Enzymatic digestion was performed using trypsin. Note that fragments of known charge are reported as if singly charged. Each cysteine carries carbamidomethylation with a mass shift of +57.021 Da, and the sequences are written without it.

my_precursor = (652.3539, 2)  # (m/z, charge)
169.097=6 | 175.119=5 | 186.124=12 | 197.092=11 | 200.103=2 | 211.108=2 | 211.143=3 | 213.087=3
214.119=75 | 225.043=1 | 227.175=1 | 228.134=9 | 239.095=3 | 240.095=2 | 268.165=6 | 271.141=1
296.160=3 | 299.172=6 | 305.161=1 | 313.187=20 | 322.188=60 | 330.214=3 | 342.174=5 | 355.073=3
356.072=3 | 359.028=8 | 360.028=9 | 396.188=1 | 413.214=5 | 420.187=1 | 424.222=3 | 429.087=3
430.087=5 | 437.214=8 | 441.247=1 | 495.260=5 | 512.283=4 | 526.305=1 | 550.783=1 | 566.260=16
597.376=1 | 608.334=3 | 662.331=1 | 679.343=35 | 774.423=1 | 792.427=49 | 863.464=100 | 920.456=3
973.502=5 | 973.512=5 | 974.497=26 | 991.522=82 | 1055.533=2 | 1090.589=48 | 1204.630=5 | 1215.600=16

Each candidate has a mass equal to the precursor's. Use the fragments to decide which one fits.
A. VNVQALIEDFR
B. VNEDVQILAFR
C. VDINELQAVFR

Pick A, VNVQALIEDFR.

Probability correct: 0.99
Matched peaks: 175.119 y(1), 186.124 a(2), 197.092 b(2)-NH3, 200.103 internal QA, 214.119 b(2), 227.175 internal LI, 228.134 internal VQ, 296.160 b(3)-NH3, 299.172 internal VQA, 305.161 y(2)-NH3, 313.187 b(3), 322.188 y(2), 413.214 internal NVQA, 420.187 y(3)-NH3, 424.222 b(4)-NH3, 437.214 y(3), 441.247 b(4), 495.260 b(5)-NH3, 512.283 b(5), 566.260 y(4), 679.343 y(5), 792.427 y(6), 863.464 y(7), 973.512 y(8)-H2O, 974.497 y(8)-NH3, 991.522 y(8), 1090.589 y(9), 1204.630 y(10)